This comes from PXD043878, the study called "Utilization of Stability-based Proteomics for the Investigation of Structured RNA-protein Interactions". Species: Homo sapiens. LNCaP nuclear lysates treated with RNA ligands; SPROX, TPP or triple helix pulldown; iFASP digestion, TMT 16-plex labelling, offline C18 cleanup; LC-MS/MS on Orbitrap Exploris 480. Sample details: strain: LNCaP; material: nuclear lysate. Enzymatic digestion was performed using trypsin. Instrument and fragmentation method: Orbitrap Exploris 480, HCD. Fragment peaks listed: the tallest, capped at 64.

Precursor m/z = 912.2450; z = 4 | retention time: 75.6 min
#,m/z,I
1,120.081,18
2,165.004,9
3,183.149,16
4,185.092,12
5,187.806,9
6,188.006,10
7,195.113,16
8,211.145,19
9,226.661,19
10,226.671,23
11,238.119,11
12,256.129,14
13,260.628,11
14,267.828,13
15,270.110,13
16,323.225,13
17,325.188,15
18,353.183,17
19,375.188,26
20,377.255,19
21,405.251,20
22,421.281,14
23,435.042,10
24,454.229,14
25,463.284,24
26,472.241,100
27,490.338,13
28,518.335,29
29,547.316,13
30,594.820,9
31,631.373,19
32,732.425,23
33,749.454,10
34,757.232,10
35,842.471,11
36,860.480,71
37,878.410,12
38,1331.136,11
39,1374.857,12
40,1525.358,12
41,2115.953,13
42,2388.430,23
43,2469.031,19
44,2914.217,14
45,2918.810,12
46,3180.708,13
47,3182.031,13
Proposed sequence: [+304.2071]-ASPATQPPPLLPPSATGPDATVGGPAPTPLLPPSAT (tentative, 60%)
Measured neutral mass: 3644.951 Da
Assignments: y_4 (375.188), y_5 (472.241), b_2 (463.284), b_4 (631.373), b_5 (732.425), b_6 (860.480), y_5-H2O (454.229), b_6-H2O (842.471), int. SPA-H2O (238.119), int. SPA (256.129), int. GPD (270.110), int. PPSA (353.183), int. PPPL (405.251), int. PPLL (421.281), int. PPPLL (518.335)